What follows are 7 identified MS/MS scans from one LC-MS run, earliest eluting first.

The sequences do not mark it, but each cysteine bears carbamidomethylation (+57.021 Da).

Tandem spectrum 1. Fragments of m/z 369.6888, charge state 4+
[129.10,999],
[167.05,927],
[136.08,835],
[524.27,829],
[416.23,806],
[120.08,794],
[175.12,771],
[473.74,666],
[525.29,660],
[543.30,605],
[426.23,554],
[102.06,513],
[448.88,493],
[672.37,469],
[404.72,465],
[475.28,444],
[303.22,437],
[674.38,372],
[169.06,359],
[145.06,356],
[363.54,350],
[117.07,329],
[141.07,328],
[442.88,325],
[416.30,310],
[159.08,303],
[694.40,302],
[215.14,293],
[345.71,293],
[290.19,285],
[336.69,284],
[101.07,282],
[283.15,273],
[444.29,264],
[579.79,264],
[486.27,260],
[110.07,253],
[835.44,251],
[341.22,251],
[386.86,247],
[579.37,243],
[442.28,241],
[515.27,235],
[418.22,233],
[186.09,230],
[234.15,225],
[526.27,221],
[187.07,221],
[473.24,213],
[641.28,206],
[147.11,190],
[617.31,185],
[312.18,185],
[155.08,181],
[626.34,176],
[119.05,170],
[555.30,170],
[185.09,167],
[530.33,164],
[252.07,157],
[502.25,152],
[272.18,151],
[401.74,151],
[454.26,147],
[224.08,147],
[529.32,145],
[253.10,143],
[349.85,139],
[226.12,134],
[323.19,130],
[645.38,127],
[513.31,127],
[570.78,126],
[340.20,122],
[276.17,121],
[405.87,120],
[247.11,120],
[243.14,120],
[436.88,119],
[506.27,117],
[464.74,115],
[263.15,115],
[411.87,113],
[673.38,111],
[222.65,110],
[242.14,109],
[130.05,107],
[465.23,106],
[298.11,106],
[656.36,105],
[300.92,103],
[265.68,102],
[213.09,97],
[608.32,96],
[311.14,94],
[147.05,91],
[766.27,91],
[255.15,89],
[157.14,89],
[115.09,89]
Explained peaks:
- 102.06: imm(E)
- 110.07: imm(H)
- 136.08: imm(Y)
- 175.12: y1
- 215.14: a2
- 243.14: b2
- 290.19: y4(2+)
- 303.22: y2
- 349.85: y8(3+)
- 411.87: y10(3+)
- 416.23: y6(2+)
- 416.30: y3
- 464.74: y7-18(2+)
- 465.23: y7-17(2+)
- 473.74: y7(2+)
- 515.27: y8-18(2+)
- 524.27: y8(2+)
- 579.37: y4
- 579.79: y9-18(2+)
- 617.31: y10(2+)
- 694.40: y5
Best candidate: IEGETDHDYLKR [99%]
Backbone bonds with an ion: 9 of 11
Likely also present: SGQYFVNHR, 3+, precursor 369.85. Ions: b2 145.06, y2 312.18, y3 426.23, y4 525.29, y5 672.37, y6 835.44

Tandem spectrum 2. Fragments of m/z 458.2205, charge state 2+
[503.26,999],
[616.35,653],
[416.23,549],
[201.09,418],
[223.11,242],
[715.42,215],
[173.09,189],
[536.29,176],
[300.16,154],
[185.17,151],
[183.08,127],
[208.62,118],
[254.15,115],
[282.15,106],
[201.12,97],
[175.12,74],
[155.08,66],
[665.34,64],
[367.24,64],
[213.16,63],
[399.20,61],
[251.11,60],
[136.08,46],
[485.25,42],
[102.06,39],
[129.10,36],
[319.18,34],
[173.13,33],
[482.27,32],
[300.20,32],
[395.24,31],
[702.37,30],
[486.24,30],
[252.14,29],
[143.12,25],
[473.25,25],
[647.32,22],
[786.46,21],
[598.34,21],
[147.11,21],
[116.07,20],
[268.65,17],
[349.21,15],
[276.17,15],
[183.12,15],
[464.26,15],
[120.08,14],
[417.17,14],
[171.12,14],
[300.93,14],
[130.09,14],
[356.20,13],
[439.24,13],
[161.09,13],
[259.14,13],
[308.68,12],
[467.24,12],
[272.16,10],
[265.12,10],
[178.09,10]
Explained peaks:
- 102.06: imm(E)
- 136.08: imm(Y)
- 175.12: y1
- 223.11: a2
- 251.11: b2
- 259.14: y2-17
- 268.65: y4(2+)
- 276.17: y2
- 439.24: y3
- 536.29: y4
- 647.32: y5-18
- 665.34: y5
Best candidate: SYEPYTR [90%]
Backbone bonds with an ion: 5 of 6

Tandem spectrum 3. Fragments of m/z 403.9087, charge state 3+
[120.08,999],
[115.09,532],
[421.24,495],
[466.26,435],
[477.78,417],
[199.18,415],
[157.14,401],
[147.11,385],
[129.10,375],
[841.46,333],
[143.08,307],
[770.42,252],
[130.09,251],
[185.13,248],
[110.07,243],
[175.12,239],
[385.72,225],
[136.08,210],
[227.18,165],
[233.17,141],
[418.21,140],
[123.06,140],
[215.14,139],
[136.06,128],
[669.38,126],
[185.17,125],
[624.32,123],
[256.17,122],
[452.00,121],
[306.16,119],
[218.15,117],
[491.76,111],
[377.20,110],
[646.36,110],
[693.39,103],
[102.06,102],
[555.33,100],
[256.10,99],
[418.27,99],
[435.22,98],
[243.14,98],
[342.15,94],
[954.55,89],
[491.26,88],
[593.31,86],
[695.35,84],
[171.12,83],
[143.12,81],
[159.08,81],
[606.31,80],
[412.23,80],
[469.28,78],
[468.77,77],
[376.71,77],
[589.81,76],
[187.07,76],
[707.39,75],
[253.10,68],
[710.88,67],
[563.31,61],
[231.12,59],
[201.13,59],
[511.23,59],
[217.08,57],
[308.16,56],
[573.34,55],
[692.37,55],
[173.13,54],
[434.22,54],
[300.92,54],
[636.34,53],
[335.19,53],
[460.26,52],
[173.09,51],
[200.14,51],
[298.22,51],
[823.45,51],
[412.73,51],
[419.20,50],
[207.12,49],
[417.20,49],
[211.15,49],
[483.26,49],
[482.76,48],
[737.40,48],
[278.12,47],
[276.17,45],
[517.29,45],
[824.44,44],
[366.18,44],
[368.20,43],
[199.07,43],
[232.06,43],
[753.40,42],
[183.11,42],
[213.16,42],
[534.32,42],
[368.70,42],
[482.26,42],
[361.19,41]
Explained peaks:
- 110.07: imm(H)
- 115.09: a2
- 129.10: y1-18
- 130.09: y1-17
- 143.08: b2
- 147.11: y1
- 200.14: y2-18
- 201.13: y2-17
- 218.15: y2
- 256.17: b3
- 298.22: internal-AIL
- 335.19: y6(2+)
- 376.71: y7-18(2+)
- 377.20: y7-17(2+)
- 385.72: y7(2+)
- 412.23: y8-18(2+)
- 412.73: y8-17(2+)
- 418.27: y4
- 421.24: y8(2+)
- 468.77: y9-18(2+)
- 469.28: y9-18(2+) M+1
- 477.78: y9(2+)
- 534.32: y10(2+)
- 555.33: y5
- 669.38: y6
- 753.40: y7-17
- 770.42: y7
- 823.45: y8-18
- 824.44: y8-17
- 841.46: y8
- 954.55: y9
Best candidate: AAILATNHSLAK [99%]
Backbone bonds with an ion: 9 of 11

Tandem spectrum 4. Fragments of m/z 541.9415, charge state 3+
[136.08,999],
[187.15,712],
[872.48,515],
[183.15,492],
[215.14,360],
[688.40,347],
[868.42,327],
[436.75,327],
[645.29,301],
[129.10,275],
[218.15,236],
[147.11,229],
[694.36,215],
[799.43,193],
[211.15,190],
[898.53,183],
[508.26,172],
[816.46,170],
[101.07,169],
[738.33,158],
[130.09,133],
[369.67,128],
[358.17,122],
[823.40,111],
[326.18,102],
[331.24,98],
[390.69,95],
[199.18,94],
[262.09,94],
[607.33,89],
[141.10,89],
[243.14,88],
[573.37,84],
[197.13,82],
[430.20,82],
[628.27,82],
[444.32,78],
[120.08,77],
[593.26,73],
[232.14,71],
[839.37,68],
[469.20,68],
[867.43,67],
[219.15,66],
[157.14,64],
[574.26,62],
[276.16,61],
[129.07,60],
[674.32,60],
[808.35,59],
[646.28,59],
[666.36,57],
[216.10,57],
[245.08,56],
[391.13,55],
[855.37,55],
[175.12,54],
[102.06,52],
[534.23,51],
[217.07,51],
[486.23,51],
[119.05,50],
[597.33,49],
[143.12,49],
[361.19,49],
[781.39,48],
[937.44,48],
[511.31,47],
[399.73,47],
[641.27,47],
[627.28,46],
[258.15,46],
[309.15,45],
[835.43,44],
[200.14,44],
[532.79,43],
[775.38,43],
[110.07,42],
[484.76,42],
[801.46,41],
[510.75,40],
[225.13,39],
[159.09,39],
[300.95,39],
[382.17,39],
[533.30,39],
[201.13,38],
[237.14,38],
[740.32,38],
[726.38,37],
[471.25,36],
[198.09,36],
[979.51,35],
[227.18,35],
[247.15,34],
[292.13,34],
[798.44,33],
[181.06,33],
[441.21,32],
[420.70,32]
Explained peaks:
- 101.07: imm(Q)
- 102.06: imm(E)
- 129.10: y1-18
- 130.09: y1-17
- 136.08: imm(Y)
- 147.11: y1
- 198.09: b2-18
- 200.14: y2-18
- 201.13: y2-17
- 216.10: b2
- 218.15: y2
- 331.24: y3
- 358.17: internal-DEL
- 399.73: y7-18(2+)
- 430.20: internal-KDDA
- 444.32: y4
- 471.25: internal-DELI
- 486.23: internal-QDEL
- 573.37: y5
- 574.26: b5
- 627.28: b6-18
- 628.27: b6-17
- 645.29: b6
- 688.40: y6
- 798.44: y7-18
- 799.43: y7-17
- 816.46: y7
- 979.51: y8
Best candidate: TNKDDAYQDELIAK [99%]
Backbone bonds with an ion: 10 of 13
Likely also present: M(ox)NESVFEGR, 2+, precursor 542.75. Ions: y1 175.12, y2 232.14, b2 262.09, y3 361.19, b3 391.13, y4 508.26, y5 607.33, y6 694.36, y7 823.40, y8 937.44

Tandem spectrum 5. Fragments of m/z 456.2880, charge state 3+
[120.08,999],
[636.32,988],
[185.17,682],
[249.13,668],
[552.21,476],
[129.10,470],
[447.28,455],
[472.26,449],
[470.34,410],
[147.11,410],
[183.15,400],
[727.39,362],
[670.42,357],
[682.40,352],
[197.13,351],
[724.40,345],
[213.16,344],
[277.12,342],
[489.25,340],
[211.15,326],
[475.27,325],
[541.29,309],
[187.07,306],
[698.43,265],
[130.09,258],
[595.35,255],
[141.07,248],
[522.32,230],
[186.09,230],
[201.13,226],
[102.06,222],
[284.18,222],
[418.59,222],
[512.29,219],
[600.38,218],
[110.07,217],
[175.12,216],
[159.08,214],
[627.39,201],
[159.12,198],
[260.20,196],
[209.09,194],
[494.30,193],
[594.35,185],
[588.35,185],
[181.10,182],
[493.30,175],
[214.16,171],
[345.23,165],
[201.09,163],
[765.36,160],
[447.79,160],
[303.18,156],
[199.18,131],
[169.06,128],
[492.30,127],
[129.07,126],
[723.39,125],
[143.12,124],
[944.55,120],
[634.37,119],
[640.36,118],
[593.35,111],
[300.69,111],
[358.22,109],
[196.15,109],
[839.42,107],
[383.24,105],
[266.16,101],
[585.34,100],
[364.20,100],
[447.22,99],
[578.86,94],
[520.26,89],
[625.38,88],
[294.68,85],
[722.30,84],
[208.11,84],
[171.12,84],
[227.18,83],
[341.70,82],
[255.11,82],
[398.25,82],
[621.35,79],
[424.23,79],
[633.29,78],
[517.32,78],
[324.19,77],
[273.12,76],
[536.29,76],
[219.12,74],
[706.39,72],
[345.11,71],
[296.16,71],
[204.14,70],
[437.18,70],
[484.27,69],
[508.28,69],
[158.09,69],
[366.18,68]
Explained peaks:
- 102.06: imm(E)
- 129.10: y1-18
- 130.09: y1-17
- 147.11: y1
- 183.15: a2
- 211.15: b2
- 260.20: y2
- 300.69: y6(2+)
- 418.59: y12(3+)
- 522.32: y10(2+)
- 578.86: y11(2+)
- 600.38: y6
- 627.39: y12(2+)
- 944.55: y9
Best candidate: IPIVSEKPATALK [90%]
Backbone bonds with an ion: 7 of 12

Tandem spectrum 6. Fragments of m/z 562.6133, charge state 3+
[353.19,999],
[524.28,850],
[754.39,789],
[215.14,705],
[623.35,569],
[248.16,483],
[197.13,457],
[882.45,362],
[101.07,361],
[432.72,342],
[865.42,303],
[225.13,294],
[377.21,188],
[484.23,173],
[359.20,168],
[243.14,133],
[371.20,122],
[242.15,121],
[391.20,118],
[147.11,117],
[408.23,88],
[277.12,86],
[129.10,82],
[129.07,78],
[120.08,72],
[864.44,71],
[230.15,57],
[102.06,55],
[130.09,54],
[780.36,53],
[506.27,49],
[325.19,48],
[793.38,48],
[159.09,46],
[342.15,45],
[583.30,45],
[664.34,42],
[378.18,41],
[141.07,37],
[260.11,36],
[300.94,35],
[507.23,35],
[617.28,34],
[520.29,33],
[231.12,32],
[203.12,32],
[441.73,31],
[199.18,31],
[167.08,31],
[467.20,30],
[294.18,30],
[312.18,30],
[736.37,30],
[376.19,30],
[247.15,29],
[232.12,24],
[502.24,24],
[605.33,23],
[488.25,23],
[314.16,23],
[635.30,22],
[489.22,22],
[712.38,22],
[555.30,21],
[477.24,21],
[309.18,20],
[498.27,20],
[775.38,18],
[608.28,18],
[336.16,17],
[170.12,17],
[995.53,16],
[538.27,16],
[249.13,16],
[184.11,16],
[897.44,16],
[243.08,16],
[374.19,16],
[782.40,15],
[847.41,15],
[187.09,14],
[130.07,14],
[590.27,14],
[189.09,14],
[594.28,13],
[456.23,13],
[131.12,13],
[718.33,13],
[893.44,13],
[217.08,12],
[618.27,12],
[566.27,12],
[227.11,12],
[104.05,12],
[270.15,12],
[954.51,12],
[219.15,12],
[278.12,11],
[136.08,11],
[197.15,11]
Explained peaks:
- 102.06: imm(E)
- 104.05: imm(M)
- 120.08: imm(F)
- 129.10: y1-18
- 130.09: y1-17
- 136.08: imm(Y)
- 147.11: y1
- 159.09: imm(W)
- 294.18: y2
- 374.19: b3
- 520.29: y4
- 538.27: y9-17(2+)
- 566.27: y10-18(2+)
- 594.28: b5
- 664.34: y6
- 775.38: y7-18
- 780.36: b6
- 793.38: y7
- 893.44: b7
Best candidate: KMNYGWIEGSPEFK [90%]
Backbone bonds with an ion: 8 of 13
Likely also present: ELQMVFETK, 2+, precursor 562.79. Ions: b2 243.14, y2 248.16, b3 371.20, y3 377.21, b4 502.24, y4 524.28, y5 623.35, y6 754.39, y7 882.45, y8 995.53

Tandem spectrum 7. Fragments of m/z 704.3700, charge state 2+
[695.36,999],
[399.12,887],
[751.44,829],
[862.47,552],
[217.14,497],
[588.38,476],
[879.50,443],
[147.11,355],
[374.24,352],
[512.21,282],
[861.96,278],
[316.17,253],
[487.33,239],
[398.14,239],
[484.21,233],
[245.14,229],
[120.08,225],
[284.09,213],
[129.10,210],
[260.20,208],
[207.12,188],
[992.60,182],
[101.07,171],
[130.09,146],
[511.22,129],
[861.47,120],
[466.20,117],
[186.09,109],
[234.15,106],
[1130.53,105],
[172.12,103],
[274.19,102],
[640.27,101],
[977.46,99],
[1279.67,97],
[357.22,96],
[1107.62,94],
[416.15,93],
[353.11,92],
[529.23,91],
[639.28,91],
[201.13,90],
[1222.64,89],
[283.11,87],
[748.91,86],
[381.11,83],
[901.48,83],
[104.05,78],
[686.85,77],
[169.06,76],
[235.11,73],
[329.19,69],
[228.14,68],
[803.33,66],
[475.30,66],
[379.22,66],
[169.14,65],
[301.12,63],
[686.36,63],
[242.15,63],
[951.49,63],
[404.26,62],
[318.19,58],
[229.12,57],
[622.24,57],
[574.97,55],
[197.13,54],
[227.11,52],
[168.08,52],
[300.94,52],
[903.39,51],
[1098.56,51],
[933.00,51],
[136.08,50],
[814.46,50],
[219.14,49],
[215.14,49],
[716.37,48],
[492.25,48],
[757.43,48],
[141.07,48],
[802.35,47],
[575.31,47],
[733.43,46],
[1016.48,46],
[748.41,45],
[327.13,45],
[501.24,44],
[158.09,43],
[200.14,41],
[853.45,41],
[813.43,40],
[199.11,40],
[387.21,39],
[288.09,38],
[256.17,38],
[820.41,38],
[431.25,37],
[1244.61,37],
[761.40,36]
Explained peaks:
- 101.07: a1
- 129.10: y1-18
- 130.09: y1-17
- 136.08: imm(Y)
- 147.11: y1
- 158.09: a2
- 168.08: b2-18
- 169.06: b2-17
- 186.09: b2
- 197.13: internal-TL-18
- 200.14: internal-LN-28
- 201.13: internal-DL-28
- 215.14: internal-TL
- 228.14: internal-LN
- 229.12: internal-DL
- 242.15: internal-LQ
- 260.20: y2
- 283.11: b3-18
- 284.09: b3-17
- 288.09: internal-GDD
- 301.12: b3
- 329.19: internal-TLN
- 357.22: y3-17
- 374.24: y3
- 398.14: b4-18
- 399.12: b4-17
- 416.15: b4
- 431.25: y7-18(2+)
- 487.33: y4
- 492.25: internal-YTLN
- 501.24: a5
- 511.22: b5-18
- 512.21: b5-17
- 529.23: b5
- 588.38: y5
- 639.28: b6-18
- 640.27: b6-17
- 695.36: parent-18(2+)
- 751.44: y6
- 802.35: b7-18
- 803.33: b7-17
- 862.47: y7-17
- 879.50: y7
- 903.39: b8-18
- 992.60: y8
- 1016.48: b9-18
- 1107.62: y9
- 1130.53: b10-18
- 1222.64: y10
- 1244.61: b11-17
- 1279.67: y11
Best candidate: QGDDLQYTLNLK [99%]
Backbone bonds with an ion: 11 of 11

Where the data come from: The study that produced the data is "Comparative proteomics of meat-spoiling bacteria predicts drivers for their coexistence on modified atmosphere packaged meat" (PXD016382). Proteolysis: trypsin. Fragment spectra were generated by HCD and measured on Q Exactive HF-X.